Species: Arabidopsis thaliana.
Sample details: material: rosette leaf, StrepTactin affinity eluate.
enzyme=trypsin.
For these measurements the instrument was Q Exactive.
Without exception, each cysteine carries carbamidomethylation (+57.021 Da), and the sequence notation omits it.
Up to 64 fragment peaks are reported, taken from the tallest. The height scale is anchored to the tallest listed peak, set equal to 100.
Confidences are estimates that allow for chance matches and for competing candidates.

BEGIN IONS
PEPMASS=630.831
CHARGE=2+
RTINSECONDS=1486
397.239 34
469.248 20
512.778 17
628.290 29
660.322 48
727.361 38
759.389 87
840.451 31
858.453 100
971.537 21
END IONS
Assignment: not identified